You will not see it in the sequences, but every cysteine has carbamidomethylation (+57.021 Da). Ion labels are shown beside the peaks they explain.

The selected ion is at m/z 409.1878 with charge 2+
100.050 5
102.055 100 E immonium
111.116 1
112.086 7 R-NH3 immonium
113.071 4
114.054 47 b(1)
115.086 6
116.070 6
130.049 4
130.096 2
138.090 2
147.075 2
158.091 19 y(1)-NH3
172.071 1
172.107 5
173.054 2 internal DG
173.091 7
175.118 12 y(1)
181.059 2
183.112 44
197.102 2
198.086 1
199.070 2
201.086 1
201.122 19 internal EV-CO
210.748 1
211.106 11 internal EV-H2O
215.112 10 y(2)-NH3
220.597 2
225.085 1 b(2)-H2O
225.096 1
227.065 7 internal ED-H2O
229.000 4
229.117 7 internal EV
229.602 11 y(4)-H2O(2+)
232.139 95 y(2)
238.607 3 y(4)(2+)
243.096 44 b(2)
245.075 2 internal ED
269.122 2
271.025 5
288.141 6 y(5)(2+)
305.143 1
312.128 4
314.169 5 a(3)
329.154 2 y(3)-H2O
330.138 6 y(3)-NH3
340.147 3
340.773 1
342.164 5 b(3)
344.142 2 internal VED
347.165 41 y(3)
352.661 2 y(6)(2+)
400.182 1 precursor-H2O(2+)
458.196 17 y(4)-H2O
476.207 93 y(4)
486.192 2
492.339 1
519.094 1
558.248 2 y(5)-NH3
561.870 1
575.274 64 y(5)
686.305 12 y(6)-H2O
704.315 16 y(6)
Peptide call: (+42.01)-AEVEDGR - 0.99
Modifications: acetylation on the N-terminus; Formula: C32H52N10O15; Calculated mass: 816.3614 Da; Error: -0.4 ppm; Explained intensity: 84%; Backbone bonds with an ion: 6 of 6; Protein match: Bm5950, isoform a (Bm5950, A0A0J9XPZ5); Protein positions: 2-8; Observed mass: 816.361 Da

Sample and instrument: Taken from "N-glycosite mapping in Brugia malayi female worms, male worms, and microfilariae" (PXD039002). The sample originates from Brugia malayi. Sample conditions: material: whole worms; time: adult male; treatment: PNGase F deglycosylation in 18O water; extract: total tryptic peptides (no enrichment). Proteolytic enzyme: trypsin. Tandem mass spectra were obtained on Q Exactive.